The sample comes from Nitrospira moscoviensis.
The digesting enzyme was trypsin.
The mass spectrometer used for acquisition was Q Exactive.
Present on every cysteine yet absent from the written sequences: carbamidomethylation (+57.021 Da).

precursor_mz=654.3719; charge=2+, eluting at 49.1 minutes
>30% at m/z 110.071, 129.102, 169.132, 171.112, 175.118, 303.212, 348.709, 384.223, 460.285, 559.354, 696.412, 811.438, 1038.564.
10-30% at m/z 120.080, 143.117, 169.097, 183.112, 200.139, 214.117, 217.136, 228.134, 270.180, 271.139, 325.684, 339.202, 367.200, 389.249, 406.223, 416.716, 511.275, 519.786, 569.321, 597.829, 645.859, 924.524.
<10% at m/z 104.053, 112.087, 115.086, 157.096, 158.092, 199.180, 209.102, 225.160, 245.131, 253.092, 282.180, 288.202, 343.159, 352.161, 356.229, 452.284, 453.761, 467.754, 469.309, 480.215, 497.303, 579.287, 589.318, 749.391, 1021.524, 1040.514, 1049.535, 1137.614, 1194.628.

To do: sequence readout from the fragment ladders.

The precursor has m/z 654.3719 and charge 2+, which gives a neutral mass of 1306.729 Da.

y ladder as read from the C-terminus, with water plus a proton (19.018) as the base:
y1 175.118: +156.100 = R
y2 288.202: +113.084 = L/I
y3 389.249: +101.047 = T
y4 460.285: +71.036 = A
y5 559.354: +99.069 = V
y6 696.412: +137.058 = H
y7 811.438: +115.026 = D
y8 924.524: +113.086 = L/I
y9 1038.564: +114.040 = N
Gap between the last y ion and the whole peptide (MH+): 269.17 = a gap consistent with L/I + R

b ions: N-terminus first, starting mass one proton (1.007):
b2 171.112: +170.105 = a gap consistent with A + V, or G + L/I
b3 270.180: +99.068 = V
b4 384.223: +114.043 = N
b5 497.303: +113.080 = L/I
b7 749.391: +252.088 = a gap consistent with D + H

Combined: <170.105>VNLDHVATLR. These steps give only the mass of each gap. L is written for L/I.

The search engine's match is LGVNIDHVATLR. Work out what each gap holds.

- LG: calculated 170.106, observed 170.105
Its calculated mass is 1306.736 Da, and the precursor gives 1306.729.

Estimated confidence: almost certain, 99%
Assigned peaks:
175.118	y1
288.202	y2
389.249	y3
460.285	y4
559.354	y5
696.412	y6
348.709	y6^2+
811.438	y7
406.223	y7^2+
924.524	y8
1038.564	y9
519.786	y9^2+
569.321	y10^2+
597.829	y11^2+
171.112	b2
270.180	b3
384.223	b4
497.303	b5
749.391	b7
158.092	y1-NH3
453.761	y8-H2O^2+
511.275	y9-NH3^2+
589.318	y11-NH3^2+
367.200	b4-NH3
143.117	a2
356.229	a4
469.309	a5
645.859	precursor-NH3^2+
129.102	internal GV-CO
157.096	internal GV
200.139	internal NI-CO
214.117	internal VN
228.134	internal NI
253.092	internal DH
271.139	internal GVN
343.159	internal NID
352.161	internal DHV
480.215	internal NIDH
110.071	immonium H
112.087	immonium R-NH3